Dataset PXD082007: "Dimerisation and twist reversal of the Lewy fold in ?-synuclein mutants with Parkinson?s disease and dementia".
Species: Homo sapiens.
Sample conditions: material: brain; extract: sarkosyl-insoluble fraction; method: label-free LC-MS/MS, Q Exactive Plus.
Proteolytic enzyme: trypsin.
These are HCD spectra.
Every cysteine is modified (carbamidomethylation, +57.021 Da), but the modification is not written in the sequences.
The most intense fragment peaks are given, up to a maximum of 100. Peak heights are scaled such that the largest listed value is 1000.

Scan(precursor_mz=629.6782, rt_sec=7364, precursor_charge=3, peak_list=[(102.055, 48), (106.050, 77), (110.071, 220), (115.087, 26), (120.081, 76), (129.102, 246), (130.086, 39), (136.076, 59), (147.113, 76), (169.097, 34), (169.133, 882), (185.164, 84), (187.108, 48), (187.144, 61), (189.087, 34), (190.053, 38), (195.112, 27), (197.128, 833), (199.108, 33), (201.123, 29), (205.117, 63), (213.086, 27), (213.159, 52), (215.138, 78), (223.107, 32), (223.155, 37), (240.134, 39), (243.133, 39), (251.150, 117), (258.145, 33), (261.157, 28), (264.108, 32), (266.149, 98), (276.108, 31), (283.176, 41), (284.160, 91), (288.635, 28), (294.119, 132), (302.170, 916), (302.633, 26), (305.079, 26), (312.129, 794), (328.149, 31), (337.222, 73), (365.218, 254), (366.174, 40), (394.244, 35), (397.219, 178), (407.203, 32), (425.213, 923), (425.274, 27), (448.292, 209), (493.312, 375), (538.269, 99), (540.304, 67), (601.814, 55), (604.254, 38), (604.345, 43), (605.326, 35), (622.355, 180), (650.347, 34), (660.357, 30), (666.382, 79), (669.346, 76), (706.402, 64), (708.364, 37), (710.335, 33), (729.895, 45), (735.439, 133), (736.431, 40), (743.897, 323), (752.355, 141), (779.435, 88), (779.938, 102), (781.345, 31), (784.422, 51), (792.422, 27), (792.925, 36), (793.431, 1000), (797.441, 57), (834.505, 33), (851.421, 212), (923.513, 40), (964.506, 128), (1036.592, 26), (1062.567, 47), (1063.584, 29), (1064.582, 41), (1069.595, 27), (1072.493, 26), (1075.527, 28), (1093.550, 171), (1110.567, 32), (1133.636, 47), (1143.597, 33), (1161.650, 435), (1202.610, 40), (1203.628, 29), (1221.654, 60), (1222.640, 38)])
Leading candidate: SSHLPTEVIEKPPAVPVS, probability 0.99
PTMs: none
Formula: C85H139N21O27
Precursor error: -1.1 ppm
Matched intensity: 71%
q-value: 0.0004
Organism: Homo sapiens
Order taken from the database: S1-H3, P5-E7, P12-A14
Assignments: 102.055 (immonium E) | 106.050 (y1+) | 110.071 (immonium H) | 169.097 (PA internal) | 169.133 (VP-CO internal) | 185.164 (VI-CO internal) | 187.108 (y2-H2O+) | 195.112 (PP internal) | 197.128 (VP internal) | 199.108 (PT internal) | 205.117 (y2+) | 213.159 (VI internal) | 215.138 (IE-CO internal) | 223.155 (HL-CO internal) | 240.134 (EK-H2O internal) | 243.133 (IE internal) | 251.150 (HL internal) | 258.145 (EK internal) | 266.149 (PPA internal) | 284.160 (y3-H2O+) | 294.119 (b3-H2O+) | 302.170 (y3+) | 312.129 (b3+) | 328.149 (PTE internal) | 365.218 (PPAV internal) | 394.244 (KPPA internal) | 397.219 (a4+) | 407.203 (b4-H2O+) | 425.213 (b4+) | 538.269 (b10-H2O++) | 540.304 (PTEVI internal) | 666.382 (y7+) | 669.346 (PTEVIE internal) | 743.897 (b14++) | 752.355 (b7+) | 779.938 (y15-NH3++) | 784.422 (b15-H2O++) | 793.431 (b15++) | 851.421 (b8+) | 923.513 (y9+) | 964.506 (b9+) | 1036.592 (y10+) | 1093.550 (b10+) | 1203.628 (b11-H2O+) | 1221.654 (b11+)